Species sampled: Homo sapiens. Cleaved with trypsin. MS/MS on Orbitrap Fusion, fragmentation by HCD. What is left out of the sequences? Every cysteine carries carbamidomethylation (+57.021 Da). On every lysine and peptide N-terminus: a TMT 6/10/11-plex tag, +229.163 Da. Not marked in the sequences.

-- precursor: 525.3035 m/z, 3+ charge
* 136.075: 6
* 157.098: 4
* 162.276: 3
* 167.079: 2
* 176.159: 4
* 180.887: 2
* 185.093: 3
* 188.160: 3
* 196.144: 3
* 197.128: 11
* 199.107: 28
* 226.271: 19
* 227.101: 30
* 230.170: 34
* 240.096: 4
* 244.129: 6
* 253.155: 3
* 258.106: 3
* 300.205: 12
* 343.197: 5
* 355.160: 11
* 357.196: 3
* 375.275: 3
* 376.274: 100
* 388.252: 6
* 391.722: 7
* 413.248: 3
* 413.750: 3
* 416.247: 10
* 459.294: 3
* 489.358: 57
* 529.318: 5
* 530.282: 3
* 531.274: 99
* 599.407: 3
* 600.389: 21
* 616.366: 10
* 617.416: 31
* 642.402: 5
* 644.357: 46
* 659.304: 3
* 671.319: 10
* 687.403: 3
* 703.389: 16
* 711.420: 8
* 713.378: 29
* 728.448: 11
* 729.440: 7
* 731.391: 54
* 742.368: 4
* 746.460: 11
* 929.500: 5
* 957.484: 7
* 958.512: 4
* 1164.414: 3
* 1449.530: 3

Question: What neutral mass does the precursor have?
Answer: 1572.889 Da, obtained as 3 × (m/z − 1.00728).

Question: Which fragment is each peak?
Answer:
ion	m/z
y1+ +K	376.27
y2+ +I	489.36
y3+ +Q	617.42
y4+ +E	746.46
b1+ +W	416.25
b2+ +D	531.27
b3+ +L	644.36
b4+ +S	731.39
b6+ +PE	957.48
y3-H2O+	599.41
y3-NH3+	600.39
y4-H2O+	728.45
y5-NH3++	413.75
b4-H2O+	713.38
a1+	388.25
a3+	616.37
internal-SP-CO	157.10
internal-SP-H2O	167.08
internal-SP	185.09
internal-PE-CO	199.11
internal-PE	227.10
internal-EQ-H2O	240.10
internal-EQ	258.11
internal-PEQ	355.16
tag ion	230.17

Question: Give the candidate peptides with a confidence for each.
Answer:
1. WDLSPEQIK (secure)